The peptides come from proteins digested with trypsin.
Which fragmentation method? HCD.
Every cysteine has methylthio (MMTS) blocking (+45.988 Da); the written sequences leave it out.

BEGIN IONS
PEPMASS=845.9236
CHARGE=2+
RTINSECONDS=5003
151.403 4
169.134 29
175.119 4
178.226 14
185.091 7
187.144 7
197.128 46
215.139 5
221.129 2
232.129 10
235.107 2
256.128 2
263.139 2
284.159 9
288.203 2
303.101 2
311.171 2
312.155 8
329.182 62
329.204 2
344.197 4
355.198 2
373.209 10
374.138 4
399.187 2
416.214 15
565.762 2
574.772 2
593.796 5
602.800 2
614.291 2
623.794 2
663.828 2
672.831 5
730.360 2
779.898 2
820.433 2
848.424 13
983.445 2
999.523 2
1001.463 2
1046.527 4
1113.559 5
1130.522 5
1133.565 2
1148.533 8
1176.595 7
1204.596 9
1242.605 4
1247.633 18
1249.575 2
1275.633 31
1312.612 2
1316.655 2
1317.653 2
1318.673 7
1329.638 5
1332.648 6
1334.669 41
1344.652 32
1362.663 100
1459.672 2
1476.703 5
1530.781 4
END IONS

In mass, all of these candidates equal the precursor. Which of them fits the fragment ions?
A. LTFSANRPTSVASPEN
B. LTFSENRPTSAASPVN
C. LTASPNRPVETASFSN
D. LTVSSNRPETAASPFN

LTFSENRPTSAASPVN, candidate B. b and y ions that find a matching peak: 5 for A, 18 for B, 4 for C and 3 for D.

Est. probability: 99%
Fragment assignments: {"int(SP)": 185.091, "a2": 187.144, "b2-H2O": 197.128, "b2": 215.139, "y2": 232.129, "int(FS)": 235.107, "int(ASP)": 256.128, "int(SPV)": 284.159, "y3-H2O": 311.171, "y3-NH3": 312.155, "y3": 329.182, "b3-H2O": 344.197, "int(ASPV)": 355.198, "y4-NH3": 399.187, "y4": 416.214, "b11-H2O(2+)": 593.796, "b11(2+)": 602.800, "b13-H2O(2+)": 672.831, "b14(2+)": 730.360, "b15(2+)": 779.898, "a7": 820.433, "b7": 848.424, "y10": 999.523, "b9": 1046.527, "y11": 1113.559, "b10": 1133.565, "a11": 1176.595, "b11": 1204.596, "y12": 1242.605, "a12": 1247.633, "b12": 1275.633, "y13-NH3": 1312.612, "y13": 1329.638, "a13": 1334.669, "b13-H2O": 1344.652, "b13": 1362.663, "y14-NH3": 1459.672, "y14": 1476.703}